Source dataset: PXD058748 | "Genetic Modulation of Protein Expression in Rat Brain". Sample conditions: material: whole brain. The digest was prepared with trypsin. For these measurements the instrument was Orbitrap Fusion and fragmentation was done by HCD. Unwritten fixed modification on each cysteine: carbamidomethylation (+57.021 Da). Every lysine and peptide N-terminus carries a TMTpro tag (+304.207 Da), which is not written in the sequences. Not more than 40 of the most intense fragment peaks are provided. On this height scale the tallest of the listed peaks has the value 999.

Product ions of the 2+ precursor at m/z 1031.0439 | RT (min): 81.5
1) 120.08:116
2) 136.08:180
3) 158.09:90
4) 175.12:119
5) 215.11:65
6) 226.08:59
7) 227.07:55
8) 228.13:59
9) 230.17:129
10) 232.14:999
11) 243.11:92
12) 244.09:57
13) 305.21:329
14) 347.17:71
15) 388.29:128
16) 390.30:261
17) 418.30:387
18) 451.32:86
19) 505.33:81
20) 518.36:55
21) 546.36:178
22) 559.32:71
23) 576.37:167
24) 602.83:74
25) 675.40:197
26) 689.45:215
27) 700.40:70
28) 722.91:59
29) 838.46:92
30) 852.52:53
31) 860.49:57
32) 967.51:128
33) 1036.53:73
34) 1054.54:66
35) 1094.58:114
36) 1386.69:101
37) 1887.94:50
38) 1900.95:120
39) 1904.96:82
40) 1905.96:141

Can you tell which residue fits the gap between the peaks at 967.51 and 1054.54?
Gap 87.03: serine (S), residue mass 87.03.

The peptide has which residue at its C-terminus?
Arginine (R).

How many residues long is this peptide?
Residue count: 15.

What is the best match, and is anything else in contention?
LQEYESFSTILVDGR
Estimated probability: 0.99

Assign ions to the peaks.
175.12 y(1) +R | 232.14 y(2) +G | 347.17 y(3) +D | 559.32 y(5) +LV | 860.49 y(8) +STI | 1094.58 y(10) +SF | 1386.69 y(12) +YE | 418.30 b(1) +L | 546.36 b(2) +Q | 675.40 b(3) +E | 838.46 b(4) +Y | 967.51 b(5) +E | 1054.54 b(6) +S | 158.09 y(1)-NH3 | 215.11 y(2)-NH3 | 1036.53 b(6)-H2O | 390.30 a(1) | 518.36 a(2) | 120.08 imm. F | 136.08 imm. Y | 305.21 whole tag

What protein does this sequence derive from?
Protocadherin-19 (Pcdh19, A0A0G2K8I5), residues 396 to 410.